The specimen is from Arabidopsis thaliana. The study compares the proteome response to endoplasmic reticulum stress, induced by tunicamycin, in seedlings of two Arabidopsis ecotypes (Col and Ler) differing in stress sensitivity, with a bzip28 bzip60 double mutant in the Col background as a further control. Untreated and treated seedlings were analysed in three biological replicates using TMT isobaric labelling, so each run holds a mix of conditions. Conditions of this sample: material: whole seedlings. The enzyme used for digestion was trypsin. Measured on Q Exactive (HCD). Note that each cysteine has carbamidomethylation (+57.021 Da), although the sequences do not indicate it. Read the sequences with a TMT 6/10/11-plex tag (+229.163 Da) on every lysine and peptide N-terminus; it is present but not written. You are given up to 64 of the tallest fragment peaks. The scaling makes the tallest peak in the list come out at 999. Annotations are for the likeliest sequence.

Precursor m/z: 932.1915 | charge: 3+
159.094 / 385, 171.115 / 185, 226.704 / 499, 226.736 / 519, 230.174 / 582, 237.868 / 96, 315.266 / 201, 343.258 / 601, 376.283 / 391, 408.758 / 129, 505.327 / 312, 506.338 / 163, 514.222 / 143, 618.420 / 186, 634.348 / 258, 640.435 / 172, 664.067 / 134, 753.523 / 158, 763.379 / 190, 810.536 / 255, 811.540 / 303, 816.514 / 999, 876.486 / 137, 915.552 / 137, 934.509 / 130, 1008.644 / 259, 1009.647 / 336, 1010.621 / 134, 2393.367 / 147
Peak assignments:
W immonium 159.094
internal-LG 171.115
tag ion 230.174
a1 315.266
b1 343.258
y1 376.283
y5²⁺ 408.758
y2 505.327
y2 M+1 506.338
internal-PSVDD 514.222
y3 618.420
b4 640.435
b5 753.523
b6 810.536
y5 816.514
b8 1008.644
Possible peptides:
1. IPLSLGPTPSVDDWGDVPTLEK 90%
Modified residues: only the fixed ones
Formula: C122[13C]8H206N26[15N]2O39
Monoisotopic mass: 2793.5206 Da
Precursor error: +11.5 ppm
Bond coverage: 9 of 21
Neutral mass: 2793.553 Da